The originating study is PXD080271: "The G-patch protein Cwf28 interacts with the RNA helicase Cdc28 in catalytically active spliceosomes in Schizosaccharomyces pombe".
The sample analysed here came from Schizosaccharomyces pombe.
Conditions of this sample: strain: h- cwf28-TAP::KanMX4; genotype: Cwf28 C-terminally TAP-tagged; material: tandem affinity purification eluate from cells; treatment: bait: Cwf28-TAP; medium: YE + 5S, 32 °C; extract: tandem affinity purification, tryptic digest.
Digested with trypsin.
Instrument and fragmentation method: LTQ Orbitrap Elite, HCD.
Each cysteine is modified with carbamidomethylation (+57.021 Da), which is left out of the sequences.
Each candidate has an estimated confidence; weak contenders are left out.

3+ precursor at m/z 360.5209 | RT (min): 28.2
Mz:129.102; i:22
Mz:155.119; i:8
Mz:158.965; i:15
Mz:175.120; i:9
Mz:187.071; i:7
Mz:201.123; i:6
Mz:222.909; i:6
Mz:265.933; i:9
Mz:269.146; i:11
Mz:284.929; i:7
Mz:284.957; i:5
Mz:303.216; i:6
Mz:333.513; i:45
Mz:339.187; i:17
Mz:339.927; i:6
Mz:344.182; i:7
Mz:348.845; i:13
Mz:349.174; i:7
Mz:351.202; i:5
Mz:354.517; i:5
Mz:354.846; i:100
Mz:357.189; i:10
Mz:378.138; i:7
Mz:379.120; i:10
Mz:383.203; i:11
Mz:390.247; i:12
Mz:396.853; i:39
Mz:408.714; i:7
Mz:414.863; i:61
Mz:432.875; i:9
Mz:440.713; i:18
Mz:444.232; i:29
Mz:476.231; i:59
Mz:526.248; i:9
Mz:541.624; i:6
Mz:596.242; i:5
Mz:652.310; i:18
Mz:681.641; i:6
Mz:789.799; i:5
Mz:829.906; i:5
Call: KADIDM[+15.9949]SKR
Conf.: 99%
Calculated mass: 1078.5441 Da; Backbone bonds with an ion: 8 of 8; Organism: Schizosaccharomyces pombe; Order taken from the database: none
Interpreted peaks: {"y(1)": 175.120, "AD internal": 187.071, "y(4)²⁺": 269.146, "y(2)": 303.216, "y(6)-CH4SO²⁺": 351.202, "parent-H2O³⁺": 354.517, "parent-NH3³⁺": 354.846, "y(6)²⁺": 383.203, "y(3)": 390.247, "y(7)-CH4SO²⁺": 408.714, "y(7)²⁺": 440.713, "y(8)-CH4SO²⁺": 444.232, "y(8)²⁺": 476.231, "b(5)-NH3": 526.248, "y(5)": 652.310}